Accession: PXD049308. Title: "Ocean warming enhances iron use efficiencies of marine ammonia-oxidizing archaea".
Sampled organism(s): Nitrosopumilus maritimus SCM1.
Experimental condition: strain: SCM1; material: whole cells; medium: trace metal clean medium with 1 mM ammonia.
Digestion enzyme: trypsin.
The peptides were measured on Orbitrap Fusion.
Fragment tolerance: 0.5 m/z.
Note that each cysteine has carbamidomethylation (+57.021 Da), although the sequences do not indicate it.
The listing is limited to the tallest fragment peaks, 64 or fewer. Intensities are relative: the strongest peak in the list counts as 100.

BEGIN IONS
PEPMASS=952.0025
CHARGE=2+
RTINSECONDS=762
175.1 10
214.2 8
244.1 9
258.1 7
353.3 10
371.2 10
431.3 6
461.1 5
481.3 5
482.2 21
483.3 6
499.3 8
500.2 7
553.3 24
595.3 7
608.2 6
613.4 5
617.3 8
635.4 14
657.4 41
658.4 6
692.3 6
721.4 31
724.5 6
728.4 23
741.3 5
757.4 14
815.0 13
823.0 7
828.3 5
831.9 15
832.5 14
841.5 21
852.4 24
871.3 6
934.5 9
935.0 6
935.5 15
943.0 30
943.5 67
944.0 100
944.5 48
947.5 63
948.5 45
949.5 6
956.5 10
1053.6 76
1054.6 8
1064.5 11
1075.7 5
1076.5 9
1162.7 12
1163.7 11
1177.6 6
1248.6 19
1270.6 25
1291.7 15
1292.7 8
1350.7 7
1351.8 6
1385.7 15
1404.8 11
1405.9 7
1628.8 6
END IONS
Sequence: QIQELESKPEPAPPSPR
Match confidence: high, 99%
Runners-up: n/a
Modified residues: none
Calculated mass: 1901.9847 Da
Mass error: +3.0 ppm
Matched intensity: 46%
Backbone bonds with an ion: 10 of 16
Protein: DUF5679 domain-containing protein (Nmar_1591, A9A609)
Organism: Nitrosopumilus maritimus
Measured neutral mass: 1901.990 Da
Residues the ladder does not order: Q1-I2, Q3-E4, P11-A12, P13-P16
Fragment matches: {"y1": 175.1, "a2": 214.2, "b3-17": 353.3, "b4-18": 481.3, "b4-17": 482.2, "b4-17 isotope": 483.3, "b4": 499.3, "y5": 553.3, "b5-17": 595.3, "y7": 721.4, "b6-17": 724.5, "b6": 741.3, "b7": 828.3, "y15(2+)": 831.9, "y8-18": 832.5, "precursor-18(2+)": 943.0, "y9": 947.5, "y9 isotope": 948.5, "b8": 956.5, "b9": 1053.6, "b9 isotope": 1054.6, "y10": 1075.7, "y11": 1162.7, "y11 isotope": 1163.7, "y12": 1291.7, "y12 isotope": 1292.7, "b12": 1350.7, "b12 isotope": 1351.8, "y13": 1404.8, "y13 isotope": 1405.9}